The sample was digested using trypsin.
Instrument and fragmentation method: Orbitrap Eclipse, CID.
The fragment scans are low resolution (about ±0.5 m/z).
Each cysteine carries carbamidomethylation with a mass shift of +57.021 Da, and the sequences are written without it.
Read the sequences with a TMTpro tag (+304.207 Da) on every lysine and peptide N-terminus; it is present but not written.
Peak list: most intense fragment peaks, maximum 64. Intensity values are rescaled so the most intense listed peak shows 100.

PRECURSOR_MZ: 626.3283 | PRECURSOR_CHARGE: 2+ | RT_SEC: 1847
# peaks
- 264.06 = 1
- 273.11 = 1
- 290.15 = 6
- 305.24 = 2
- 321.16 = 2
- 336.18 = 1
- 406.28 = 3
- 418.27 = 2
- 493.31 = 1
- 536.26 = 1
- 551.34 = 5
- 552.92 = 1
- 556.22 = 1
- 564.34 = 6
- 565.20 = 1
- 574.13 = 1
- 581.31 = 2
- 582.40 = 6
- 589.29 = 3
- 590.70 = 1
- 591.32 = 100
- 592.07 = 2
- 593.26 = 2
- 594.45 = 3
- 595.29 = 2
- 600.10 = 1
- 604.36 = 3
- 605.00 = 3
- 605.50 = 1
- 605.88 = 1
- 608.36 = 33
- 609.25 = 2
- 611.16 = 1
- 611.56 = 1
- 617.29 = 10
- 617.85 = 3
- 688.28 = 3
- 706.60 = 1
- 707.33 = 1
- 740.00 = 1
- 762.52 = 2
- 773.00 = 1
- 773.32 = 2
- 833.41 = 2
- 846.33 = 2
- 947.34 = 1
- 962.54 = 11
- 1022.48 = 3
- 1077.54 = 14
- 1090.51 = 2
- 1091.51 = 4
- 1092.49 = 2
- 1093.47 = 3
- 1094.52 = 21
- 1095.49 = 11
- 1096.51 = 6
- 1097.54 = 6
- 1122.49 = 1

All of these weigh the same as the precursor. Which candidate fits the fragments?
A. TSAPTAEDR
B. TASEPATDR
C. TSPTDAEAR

Best fit: A
Matches among the b and y ions: 11 for A, 7 for B and 5 for C.

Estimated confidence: 99%
Fragment ions: 290.15 y2, 406.28 b1, 564.34 b3, 565.20 b3+i, 591.32 y5, 617.29 p-18^2, 688.28 y6, 846.33 y8, 962.54 b7, 1077.54 b8